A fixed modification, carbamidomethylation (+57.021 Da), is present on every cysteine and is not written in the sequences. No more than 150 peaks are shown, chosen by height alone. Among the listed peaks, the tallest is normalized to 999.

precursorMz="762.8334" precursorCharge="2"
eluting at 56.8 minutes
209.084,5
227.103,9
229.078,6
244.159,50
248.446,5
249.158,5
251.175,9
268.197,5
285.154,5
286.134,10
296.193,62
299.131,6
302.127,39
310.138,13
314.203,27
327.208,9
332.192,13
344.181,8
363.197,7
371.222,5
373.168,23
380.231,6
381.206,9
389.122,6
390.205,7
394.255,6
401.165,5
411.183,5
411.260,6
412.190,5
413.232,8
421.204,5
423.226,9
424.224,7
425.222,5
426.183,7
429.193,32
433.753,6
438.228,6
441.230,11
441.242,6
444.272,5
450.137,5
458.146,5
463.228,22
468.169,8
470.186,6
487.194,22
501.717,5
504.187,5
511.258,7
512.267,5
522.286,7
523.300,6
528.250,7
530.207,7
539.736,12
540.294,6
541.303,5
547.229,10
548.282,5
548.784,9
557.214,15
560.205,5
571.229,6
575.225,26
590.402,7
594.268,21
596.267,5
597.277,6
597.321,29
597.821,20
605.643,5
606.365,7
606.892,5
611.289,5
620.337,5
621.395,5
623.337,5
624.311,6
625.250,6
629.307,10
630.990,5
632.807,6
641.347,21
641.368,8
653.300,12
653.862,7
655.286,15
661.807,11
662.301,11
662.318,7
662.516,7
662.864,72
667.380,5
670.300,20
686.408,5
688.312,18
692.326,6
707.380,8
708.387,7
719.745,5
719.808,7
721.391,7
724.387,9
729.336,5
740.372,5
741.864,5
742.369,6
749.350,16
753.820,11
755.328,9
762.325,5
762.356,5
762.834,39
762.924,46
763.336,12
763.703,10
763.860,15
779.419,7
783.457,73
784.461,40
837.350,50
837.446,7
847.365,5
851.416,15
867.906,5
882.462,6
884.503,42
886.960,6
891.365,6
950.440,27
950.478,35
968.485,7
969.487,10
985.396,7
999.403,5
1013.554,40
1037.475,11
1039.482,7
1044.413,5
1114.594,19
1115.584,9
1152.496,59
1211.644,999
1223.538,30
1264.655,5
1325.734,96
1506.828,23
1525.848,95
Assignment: SDVADSLENMMNAK
ID confidence: very high
Modified residues: none | Calculated monoisotopic mass: 1523.6596 Da | Cleavages seen: 9 of 13 | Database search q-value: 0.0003 | Precursor neutral mass: 1523.652 Da | Termini: one end was not made by the enzyme
Matched peaks: 332.192 -> y3, 463.228 -> y4, 594.268 -> y5, 837.350 -> y7, 950.440 -> y8, 1037.475 -> y9, 1152.496 -> y10, 1223.538 -> y11, 661.807 -> y12++, 302.127 -> b3, 373.168 -> b4, 575.225 -> b6, 688.312 -> b7, 653.300 -> y12-NH3++, 470.186 -> b5-H2O, 557.214 -> b6-H2O, 670.300 -> b7-H2O, 1044.413 -> b10-H2O, 547.229 -> a6, 753.820 -> precursor-H2O++, 762.834 -> precursor++, 763.336 -> precursor++ 13C

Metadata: The digesting enzyme was trypsin.